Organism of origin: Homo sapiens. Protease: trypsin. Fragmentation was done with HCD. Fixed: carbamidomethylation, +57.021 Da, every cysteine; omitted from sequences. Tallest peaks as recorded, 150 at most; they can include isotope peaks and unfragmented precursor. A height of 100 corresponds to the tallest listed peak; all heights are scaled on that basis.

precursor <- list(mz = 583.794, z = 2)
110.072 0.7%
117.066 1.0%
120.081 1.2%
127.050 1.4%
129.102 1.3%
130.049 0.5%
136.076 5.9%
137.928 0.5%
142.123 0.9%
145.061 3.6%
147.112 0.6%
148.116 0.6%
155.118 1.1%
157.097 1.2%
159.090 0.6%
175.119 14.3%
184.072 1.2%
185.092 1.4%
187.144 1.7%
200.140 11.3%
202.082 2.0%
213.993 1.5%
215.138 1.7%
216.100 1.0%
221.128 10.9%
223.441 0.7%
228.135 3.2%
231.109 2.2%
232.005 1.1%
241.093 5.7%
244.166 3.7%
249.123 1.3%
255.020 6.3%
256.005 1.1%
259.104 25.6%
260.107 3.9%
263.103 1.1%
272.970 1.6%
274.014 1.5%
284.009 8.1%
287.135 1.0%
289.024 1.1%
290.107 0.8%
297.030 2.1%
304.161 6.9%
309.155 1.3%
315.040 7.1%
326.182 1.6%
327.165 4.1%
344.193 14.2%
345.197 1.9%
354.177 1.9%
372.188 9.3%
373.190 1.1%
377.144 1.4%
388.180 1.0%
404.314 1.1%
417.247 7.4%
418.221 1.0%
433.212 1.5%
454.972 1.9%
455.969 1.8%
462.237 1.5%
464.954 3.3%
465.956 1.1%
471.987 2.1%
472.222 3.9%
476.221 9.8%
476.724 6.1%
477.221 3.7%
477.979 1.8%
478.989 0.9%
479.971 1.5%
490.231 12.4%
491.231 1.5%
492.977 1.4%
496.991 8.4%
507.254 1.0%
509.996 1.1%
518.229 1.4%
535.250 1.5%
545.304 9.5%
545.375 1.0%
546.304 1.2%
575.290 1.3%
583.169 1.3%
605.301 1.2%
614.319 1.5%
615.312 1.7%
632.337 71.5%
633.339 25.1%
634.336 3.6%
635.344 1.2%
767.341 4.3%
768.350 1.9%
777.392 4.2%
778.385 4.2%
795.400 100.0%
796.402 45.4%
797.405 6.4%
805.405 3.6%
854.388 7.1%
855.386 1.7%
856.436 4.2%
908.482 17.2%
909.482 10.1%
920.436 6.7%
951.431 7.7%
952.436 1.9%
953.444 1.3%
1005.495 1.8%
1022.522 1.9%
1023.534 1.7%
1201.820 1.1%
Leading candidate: GSNLYSQLER 99%
Mods: none
Chemical formula: C49H79N15O18
Monoisotopic mass: 1165.5728 Da
Backbone bonds with an ion: 8 of 9
Measured neutral mass: 1165.573 Da
Annotation:
m/z 117.07: a2
m/z 127.05: b2-H2O
m/z 136.08: immonium Y
m/z 145.06: b2
m/z 175.12: y1
m/z 184.07: internal SN-H2O
m/z 200.14: internal NL-CO
m/z 202.08: internal SN
m/z 216.10: internal SQ
m/z 228.14: internal NL
m/z 231.11: a3
m/z 241.09: b3-H2O
m/z 259.10: b3
m/z 260.11: b3+i
m/z 287.14: y2-NH3
m/z 304.16: y2
m/z 344.19: a4
m/z 345.20: a4+i
m/z 354.18: b4-H2O
m/z 372.19: b4
m/z 373.19: b4+i
m/z 417.25: y3
m/z 507.25: a5
m/z 518.23: b5-NH3
m/z 535.25: b5
m/z 545.30: y4
m/z 546.30: y4+i
m/z 615.31: y5-NH3
m/z 632.34: y5
m/z 633.34: y5+i
m/z 634.34: y5+2i
m/z 635.34: y5+3i
m/z 777.39: y6-H2O
m/z 795.40: y6
m/z 796.40: y6+i
m/z 797.41: y6+2i
m/z 908.48: y7
m/z 909.48: y7+i
m/z 1005.50: y8-NH3
m/z 1022.52: y8
m/z 1023.53: y8+i